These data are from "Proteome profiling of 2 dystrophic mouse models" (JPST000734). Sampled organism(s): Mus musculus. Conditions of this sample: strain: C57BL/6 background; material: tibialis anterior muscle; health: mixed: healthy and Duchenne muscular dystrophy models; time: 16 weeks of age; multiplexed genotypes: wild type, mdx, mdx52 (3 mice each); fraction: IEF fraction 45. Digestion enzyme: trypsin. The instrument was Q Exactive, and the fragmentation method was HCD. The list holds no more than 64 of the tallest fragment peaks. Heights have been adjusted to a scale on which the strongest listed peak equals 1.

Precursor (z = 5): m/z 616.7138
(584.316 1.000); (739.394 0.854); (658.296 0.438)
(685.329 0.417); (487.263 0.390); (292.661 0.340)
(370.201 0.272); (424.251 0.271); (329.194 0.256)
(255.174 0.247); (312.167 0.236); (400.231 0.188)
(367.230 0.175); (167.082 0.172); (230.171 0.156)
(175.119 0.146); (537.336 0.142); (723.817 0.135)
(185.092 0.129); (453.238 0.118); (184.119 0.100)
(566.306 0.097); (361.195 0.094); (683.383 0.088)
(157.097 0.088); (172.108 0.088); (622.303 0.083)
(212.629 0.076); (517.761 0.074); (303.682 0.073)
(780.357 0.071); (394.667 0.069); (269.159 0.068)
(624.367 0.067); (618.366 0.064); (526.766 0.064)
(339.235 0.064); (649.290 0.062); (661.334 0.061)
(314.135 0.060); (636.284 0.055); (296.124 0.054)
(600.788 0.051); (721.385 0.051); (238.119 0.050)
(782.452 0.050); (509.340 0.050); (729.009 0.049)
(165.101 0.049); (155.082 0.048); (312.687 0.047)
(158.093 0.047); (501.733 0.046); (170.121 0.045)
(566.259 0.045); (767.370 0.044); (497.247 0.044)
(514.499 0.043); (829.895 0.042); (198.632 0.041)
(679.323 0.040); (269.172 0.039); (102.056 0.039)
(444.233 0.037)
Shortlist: {"(tmt)-HGLSDPSEITPPIQAQDMIVVPSAPGR + a calcium ion in place of two protons (+37.947 Da) (site open)": "90%"}
Protein: Myomesin 2 (Myom2, Q14BI5)
Location: 591-617
Protein's organism: Mus musculus
Neutral mass: 3078.533 Da
Fragment annotation:
(584.316 1.000) = y6; (739.394 0.854) = b5; (658.296 0.438) = unassigned
(685.329 0.417) = unassigned; (487.263 0.390) = y5; (292.661 0.340) = y6++
(370.201 0.272) = b5++; (424.251 0.271) = b2; (329.194 0.256) = y3
(255.174 0.247) = unassigned; (312.167 0.236) = y3-NH3; (400.231 0.188) = y4
(367.230 0.175) = b1; (167.082 0.172) = internal PS-H2O; (230.171 0.156) = intact tag
(175.119 0.146) = y1; (537.336 0.142) = b3; (723.817 0.135) = unassigned
(185.092 0.129) = internal PS; (453.238 0.118) = b7-H2O++; (184.119 0.100) = b1++
(566.306 0.097) = y6-H2O; (361.195 0.094) = b5-H2O++; (683.383 0.088) = y7
(157.097 0.088) = internal PS-CO; (172.108 0.088) = unassigned; (622.303 0.083) = unassigned
(212.629 0.076) = b2++; (517.761 0.074) = b8-H2O++; (303.682 0.073) = b4-H2O++
(780.357 0.071) = unassigned; (394.667 0.069) = unassigned; (269.159 0.068) = unassigned
(624.367 0.067) = b4; (618.366 0.064) = unassigned; (526.766 0.064) = b8++
(339.235 0.064) = a1; (649.290 0.062) = unassigned; (661.334 0.061) = unassigned
(314.135 0.060) = internal PSE; (636.284 0.055) = unassigned; (296.124 0.054) = internal PSE-H2O
(600.788 0.051) = unassigned; (721.385 0.051) = b5-H2O; (238.119 0.050) = unassigned
(782.452 0.050) = y8; (509.340 0.050) = a3; (729.009 0.049) = unassigned
(165.101 0.049) = y3++; (155.082 0.048) = internal PG; (312.687 0.047) = b4++
(158.093 0.047) = y1-NH3; (501.733 0.046) = unassigned; (170.121 0.045) = unassigned
(566.259 0.045) = unassigned; (767.370 0.044) = unassigned; (497.247 0.044) = unassigned
(514.499 0.043) = unassigned; (829.895 0.042) = unassigned; (198.632 0.041) = unassigned
(679.323 0.040) = unassigned; (269.172 0.039) = b3++; (102.056 0.039) = imm E
(444.233 0.037) = unassigned